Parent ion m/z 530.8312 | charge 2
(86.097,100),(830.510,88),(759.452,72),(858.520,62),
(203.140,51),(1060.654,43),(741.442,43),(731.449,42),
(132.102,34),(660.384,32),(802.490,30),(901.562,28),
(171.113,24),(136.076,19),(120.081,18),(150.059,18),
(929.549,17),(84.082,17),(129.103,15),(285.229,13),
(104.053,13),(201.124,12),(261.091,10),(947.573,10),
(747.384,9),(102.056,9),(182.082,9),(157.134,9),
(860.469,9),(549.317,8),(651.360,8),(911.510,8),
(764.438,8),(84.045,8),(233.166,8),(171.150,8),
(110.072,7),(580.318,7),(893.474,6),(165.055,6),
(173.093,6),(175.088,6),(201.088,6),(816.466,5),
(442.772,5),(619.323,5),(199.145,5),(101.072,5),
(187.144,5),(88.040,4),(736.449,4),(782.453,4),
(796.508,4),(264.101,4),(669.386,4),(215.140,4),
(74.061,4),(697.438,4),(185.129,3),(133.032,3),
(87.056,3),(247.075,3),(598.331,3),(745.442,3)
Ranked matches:
- LFRDKVVAL [99%]
Chemical formula: C50H85N13O12
Protein match: ADP-ribosylation factor GTPase-activating protein 1 (ARFGAP1, Q8N6T3)
Neutral mass: 1059.648 Da
Order not shown by the fragments: F2-K5
Interpreted peaks:
Imm-L/I	86.097
b6+	759.452
b7+	858.520
y2+	203.140
parent+	1060.654
b6-H2O+	741.442
y1+	132.102
b5+	660.384
int. VA	171.113
Imm-F	120.081
Imm-K-NH3	84.082
y8+	947.573
a2+	233.166
int. VV-CO	171.150
int. VV	199.145
Imm-D	88.040
y2-H2O+	185.129

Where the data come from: Species: Homo sapiens. The sample: extract: MHC class I immunoprecipitated peptides. The peptides were measured without protease digestion. Instrument of acquisition: orbitrap.